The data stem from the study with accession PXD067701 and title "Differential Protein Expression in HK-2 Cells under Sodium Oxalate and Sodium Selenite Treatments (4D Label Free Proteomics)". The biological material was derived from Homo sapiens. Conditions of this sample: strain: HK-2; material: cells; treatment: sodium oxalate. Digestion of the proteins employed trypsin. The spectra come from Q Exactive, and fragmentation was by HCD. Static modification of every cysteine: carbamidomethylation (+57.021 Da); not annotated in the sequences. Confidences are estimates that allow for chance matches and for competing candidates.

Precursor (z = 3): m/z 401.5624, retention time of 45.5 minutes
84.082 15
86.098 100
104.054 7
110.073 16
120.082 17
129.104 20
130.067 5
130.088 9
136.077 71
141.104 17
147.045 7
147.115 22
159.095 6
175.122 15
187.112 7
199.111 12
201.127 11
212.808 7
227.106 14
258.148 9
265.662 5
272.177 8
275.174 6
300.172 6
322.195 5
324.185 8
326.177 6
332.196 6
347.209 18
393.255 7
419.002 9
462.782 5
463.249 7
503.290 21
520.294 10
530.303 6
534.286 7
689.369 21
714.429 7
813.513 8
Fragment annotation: 84.082 [imm K-NH3], 86.098 [imm L/I], 110.073 [imm H], 120.082 [imm F], 129.104 [y1-H2O], 130.088 [y1-NH3], 136.077 [imm Y], 147.115 [y1], 227.106 [internal-PE], 265.662 [y4++], 322.195 [y5++], 393.255 [y3], 520.294 [y9++], 530.303 [y4], 714.429 [y6], 813.513 [y7]
Match: YPEVALHFVK (confidence 0.99)
Calculated mass: 1201.6495 Da | Precursor error: +13.1 ppm | Intensity explained: 59% | Bond coverage: 7 of 9 | Protein match: Coatomer subunit alpha (COPA, P53621) | Location: 634-643 | Precursor neutral mass: 1201.665 Da | Cleavage: one end was not made by the enzyme | Order not shown by the fragments: P2-E3, F8-V9